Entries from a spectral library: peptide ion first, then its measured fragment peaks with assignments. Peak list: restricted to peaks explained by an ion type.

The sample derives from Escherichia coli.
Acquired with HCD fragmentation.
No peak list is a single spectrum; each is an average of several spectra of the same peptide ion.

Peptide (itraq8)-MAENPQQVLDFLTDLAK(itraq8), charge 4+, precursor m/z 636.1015
101.072  172 "imm Q"
102.056  96 "imm E"
201.125  174 "internal LD-CO"
217.084  138 "internal TD"
226.120  440 "internal PQ"
229.119  154 "internal LD"
305.213  183 "whole tag"
328.190  110 "internal VLD"
354.180  273 "internal PQQ"
376.190  105 "internal LDF"
436.256  428 "b1"
451.319  956 "y1"
507.291  242 "b2"
522.357  953 "y2"
681.364  129 "internal PQQVLD"
750.373  1000 "b4"
851.519  137 "y5"
975.492  149 "b6"
1103.553  112 "b7"
Confidence: 0.99

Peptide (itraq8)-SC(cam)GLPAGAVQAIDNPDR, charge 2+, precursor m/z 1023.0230
175.119  785 "y1"
297.157  86 "internal PAGA"
305.210  151 "whole tag"
370.172  161 "y3-NH3"
387.199  183 "y3"
392.243  306 "b1"
484.214  194 "y4-NH3"
501.243  1000 "y4"
524.281  161 "a2"
552.270  142 "b2"
609.295  563 "b3"
694.386  551 "a4"
722.380  682 "b4"
1014.514  94 "prec-NH3++"
1018.526  71 "b8"
1027.516  63 "y9"
1155.571  103 "y11"
1323.670  948 "y13"
1493.786  114 "y15"
1653.800  110 "y16"
Confidence: 0.99

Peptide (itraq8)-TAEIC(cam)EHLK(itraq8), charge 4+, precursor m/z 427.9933
102.056  473 "imm E"
110.072  1000 "imm H"
133.044  201 "imm C(cam)"
305.211  210 "whole tag"
351.235  281 "y3++"
406.260  175 "b1"
451.319  651 "y1"
477.299  145 "b2"
495.773  227 "y5++"
564.406  354 "y2"
701.465  138 "y3"
Confidence: 0.99

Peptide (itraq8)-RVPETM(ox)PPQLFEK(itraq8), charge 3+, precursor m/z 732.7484
305.211  347 "whole tag"
323.174  408 "internal PPQ"
444.269  477 "b5++"
451.318  909 "y1"
517.786  1000 "b6++"
580.362  283 "y2"
581.845  743 "y7++"
727.432  591 "y3"
840.515  286 "y4"
970.562  560 "b6-CH4SO"
1034.562  505 "b6"
1065.631  236 "y6"
Confidence: 0.99

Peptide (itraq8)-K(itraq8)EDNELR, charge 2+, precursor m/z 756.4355
175.120  714 "y1"
288.204  729 "y2"
305.210  164 "whole tag"
531.291  694 "y4"
646.326  274 "y5"
737.514  110 "b1"
747.428  122 "prec-H2O++"
747.925  192 "prec-NH3++"
775.361  131 "y6"
981.581  244 "b3"
1207.661  1000 "b5-NH3"
1224.668  167 "b5"
Confidence: 0.99